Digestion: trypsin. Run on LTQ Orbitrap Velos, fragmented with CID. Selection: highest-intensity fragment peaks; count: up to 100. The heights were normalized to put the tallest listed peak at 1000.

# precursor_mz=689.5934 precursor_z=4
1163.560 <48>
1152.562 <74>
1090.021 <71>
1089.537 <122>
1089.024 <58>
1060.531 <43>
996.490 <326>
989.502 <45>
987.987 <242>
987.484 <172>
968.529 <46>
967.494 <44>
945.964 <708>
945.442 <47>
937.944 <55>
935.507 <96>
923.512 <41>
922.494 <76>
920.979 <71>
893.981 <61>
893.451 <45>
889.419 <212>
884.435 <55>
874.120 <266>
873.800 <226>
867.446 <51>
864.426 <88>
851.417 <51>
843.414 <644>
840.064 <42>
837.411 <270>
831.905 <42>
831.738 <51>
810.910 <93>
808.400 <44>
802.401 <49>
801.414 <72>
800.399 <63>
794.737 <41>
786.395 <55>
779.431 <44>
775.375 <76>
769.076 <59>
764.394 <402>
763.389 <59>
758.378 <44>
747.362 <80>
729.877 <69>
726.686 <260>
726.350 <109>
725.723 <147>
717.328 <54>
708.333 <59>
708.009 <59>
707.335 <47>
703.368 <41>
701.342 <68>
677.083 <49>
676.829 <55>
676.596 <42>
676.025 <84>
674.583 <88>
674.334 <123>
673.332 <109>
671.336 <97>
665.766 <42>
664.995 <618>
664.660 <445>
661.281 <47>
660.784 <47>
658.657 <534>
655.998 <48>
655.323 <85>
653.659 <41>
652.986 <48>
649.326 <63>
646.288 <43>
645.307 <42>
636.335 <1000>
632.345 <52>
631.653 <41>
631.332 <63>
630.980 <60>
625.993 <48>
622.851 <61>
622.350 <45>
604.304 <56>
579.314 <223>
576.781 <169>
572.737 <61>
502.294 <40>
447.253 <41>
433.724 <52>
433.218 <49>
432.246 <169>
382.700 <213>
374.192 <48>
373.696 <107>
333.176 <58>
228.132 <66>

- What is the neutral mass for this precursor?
  2754.344 Da [(m/z − 1.00728) × 4].

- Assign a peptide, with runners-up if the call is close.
  NIEAITDHELEHIFDLTQGFVEGK
P(correct): 0.99

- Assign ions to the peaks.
  y6 636.335
b16(2+) 945.964
y22(3+) 843.414
b17(3+)+i 664.995
b17(3+) 664.660
y7 764.394
b17(2+) 996.490
b19(3+)+i 726.686
b17-NH3(2+) 987.987
y5 579.314
y7(2+) 382.700
b15(2+) 889.419
b17-H2O(2+) 987.484
y4 432.246
b19(3+) 726.350
y7-H2O(2+) 373.696
y7-NH3 747.362
b20(3+) 775.375
b2 228.132
y21(3+) 800.399
b16(3+) 630.980
b19(2+) 1089.024
y3 333.176
y8(2+)+i 433.724
b22(3+) 851.417
y8(2+) 433.218
y7-NH3(2+) 374.192
b21(3+) 808.400
b13(2+) 758.378
b18(2+) 1060.531
b14(2+) 831.905